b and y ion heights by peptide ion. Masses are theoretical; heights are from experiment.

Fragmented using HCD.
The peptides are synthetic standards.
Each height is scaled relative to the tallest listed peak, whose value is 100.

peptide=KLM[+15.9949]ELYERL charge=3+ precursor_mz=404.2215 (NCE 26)
[132.102, 9] y1+; [242.186, 2] b2+; [259.636, 4] b4++; [288.203, 7] y2+; [290.658, 8] y4++; [389.222, 7] b3+
[417.246, 48] y3+; [518.264, 46] b4+; [580.309, 100] y4+; [631.348, 14] b5+; [693.393, 11] y5+; [923.454, 2] b7+

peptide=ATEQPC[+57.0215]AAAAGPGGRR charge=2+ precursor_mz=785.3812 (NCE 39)
[173.092, 37] b2+; [175.119, 85] y1+; [302.135, 18] b3+; [331.220, 4] y2+; [371.209, 8] y8++; [406.728, 6] y9++
[430.193, 14] b4+; [442.246, 10] y10++; [522.262, 18] y11++; [542.316, 8] y5+; [570.788, 100] y12++; [599.337, 20] y6+
[634.817, 28] y13++; [670.374, 15] y7+; [687.277, 3] b6+; [699.339, 10] y14++; [741.411, 20] y8+; [749.863, 10] y15++
[812.449, 17] y9+; [883.486, 18] y10+; [1043.516, 14] y11+; [1140.569, 68] y12+; [1395.643, 6] b15+

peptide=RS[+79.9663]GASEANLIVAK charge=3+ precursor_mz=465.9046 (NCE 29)
[147.113, 66] y1+; [218.150, 78] y2+; [270.102, 7] b5++; [317.218, 90] y3+; [324.107, 11] b2+; [370.142, 8] b7++
[381.128, 13] b3+; [430.302, 95] y4+; [452.165, 67] b4+; [539.197, 34] b5+; [543.386, 60] y5+; [657.429, 85] y6+
[668.240, 100] b6+; [728.466, 46] y7+; [739.277, 37] b7+; [853.320, 58] b8+; [966.404, 19] b9+

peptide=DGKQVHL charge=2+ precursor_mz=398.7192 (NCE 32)
[132.102, 18] y1+; [173.056, 8] b2+; [269.161, 100] y2+; [301.151, 10] b3+; [312.695, 11] y5++; [333.172, 29] b6++
[341.206, 46] y6++; [368.229, 20] y3+; [429.209, 29] b4+; [496.288, 27] y4+; [528.278, 33] b5+; [624.383, 9] y5+
[665.337, 14] b6+; [681.404, 20] y6+

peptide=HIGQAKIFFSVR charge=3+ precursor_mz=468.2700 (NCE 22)
[251.150, 40] b2+; [374.727, 60] b7++; [507.267, 40] b5+; [508.288, 60] y4+; [576.830, 100] y10++; [633.372, 40] y11++
[635.362, 40] b6+; [655.356, 80] y5+; [768.440, 40] y6+